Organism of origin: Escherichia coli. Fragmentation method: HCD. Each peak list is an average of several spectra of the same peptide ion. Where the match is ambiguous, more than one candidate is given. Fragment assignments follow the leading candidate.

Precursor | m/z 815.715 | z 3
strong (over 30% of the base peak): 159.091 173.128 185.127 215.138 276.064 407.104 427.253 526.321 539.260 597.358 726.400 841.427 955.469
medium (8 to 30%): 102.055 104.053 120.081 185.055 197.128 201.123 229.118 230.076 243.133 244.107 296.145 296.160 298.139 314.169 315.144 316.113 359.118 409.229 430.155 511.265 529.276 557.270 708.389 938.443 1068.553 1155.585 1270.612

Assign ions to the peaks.
m/z 102.055: a1
m/z 104.053: imm(M)
m/z 159.091: imm(W)
m/z 173.128: int SI-CO
m/z 185.127: y1
m/z 201.123: int SI
m/z 215.138: a2
m/z 229.118: int LD
m/z 230.076: int ND
m/z 243.133: b2
m/z 244.107: int GW
m/z 276.064: int C(cam)D
m/z 296.160: b3-H2O
m/z 314.169: b3
m/z 315.144: int AGW
m/z 316.113: int DEA
m/z 359.118: int NDE
m/z 407.104: int MC(cam)D
m/z 427.253: y3
m/z 430.155: int NDEA
m/z 526.321: y4
m/z 529.276: a5
m/z 539.260: b5-H2O
m/z 557.270: b5
m/z 597.358: y5
m/z 708.389: y6-H2O
m/z 726.400: y6
m/z 841.427: y7
m/z 938.443: y8-NH3
m/z 955.469: y8
m/z 1068.553: y9
m/z 1155.585: y10
m/z 1270.612: y11

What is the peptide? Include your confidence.
ELAGWMC(cam)DVLDSINDEAVIER(+10) 99%

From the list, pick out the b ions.
b2, b3 and b5.

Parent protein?
Serine hydroxymethyltransferase (glyA, P0A825), residues 381 to 401.

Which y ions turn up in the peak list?
y1, y3, y4, y5, y6, y7, y8, y9, y10 and y11.